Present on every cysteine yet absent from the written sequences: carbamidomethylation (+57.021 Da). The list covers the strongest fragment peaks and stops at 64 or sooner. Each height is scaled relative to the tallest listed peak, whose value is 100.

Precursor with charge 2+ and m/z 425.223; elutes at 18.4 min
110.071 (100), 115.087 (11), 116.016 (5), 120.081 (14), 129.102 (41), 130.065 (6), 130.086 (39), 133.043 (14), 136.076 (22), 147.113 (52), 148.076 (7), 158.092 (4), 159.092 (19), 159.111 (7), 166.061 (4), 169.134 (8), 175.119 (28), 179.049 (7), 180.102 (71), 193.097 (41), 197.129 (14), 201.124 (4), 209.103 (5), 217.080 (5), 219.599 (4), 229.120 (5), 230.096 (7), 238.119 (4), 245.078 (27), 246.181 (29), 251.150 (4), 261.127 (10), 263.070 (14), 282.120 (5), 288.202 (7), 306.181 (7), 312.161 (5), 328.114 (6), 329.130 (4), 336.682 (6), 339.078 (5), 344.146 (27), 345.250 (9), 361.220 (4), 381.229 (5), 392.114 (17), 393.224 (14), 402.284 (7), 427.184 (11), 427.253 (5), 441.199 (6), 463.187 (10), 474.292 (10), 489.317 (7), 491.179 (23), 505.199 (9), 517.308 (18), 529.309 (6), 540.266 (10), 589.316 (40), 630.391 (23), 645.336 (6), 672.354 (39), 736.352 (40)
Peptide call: LM[Oxidation]DEVVK
Certainty: 0.99
PTMs: oxidation on M2; Monoisotopic mass: 848.4314 Da; Bonds covered: 6 of 6; Protein match: Phosphoglycerate kinase 1 (PGK1, P00558); Residues: 355-361; Taxon: Homo sapiens; Specificity: one end was not made by the enzyme; Order taken from the database: none
Fragment ions: y1 at 147.113 | y2 at 246.181 | y3 at 345.250 | y4 at 474.292 | y5 at 589.316 | y6 at 736.352 | b2 at 261.127 | b4 at 505.199 | y1-H2O at 129.102 | y1-NH3 at 130.086 | y6-CH4SO at 672.354 | b2-CH4SO at 197.129 | b4-CH4SO at 441.199 | b5-CH4SO at 540.266 | precursor-CH4SO^2+ at 393.224 | int. DEV at 344.146 | int. M[Oxidation]DE at 392.114 | int. M[Oxidation]DEV at 491.179

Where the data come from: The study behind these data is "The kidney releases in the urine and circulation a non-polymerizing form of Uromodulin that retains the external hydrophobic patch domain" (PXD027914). The material is from Homo sapiens. Experimental condition: material: urine; method: Orbitrap Exploris 480, FAIMS 3 compensation voltages, 180 min gradient. Proteins were digested with trypsin. The spectra were recorded with HCD fragmentation.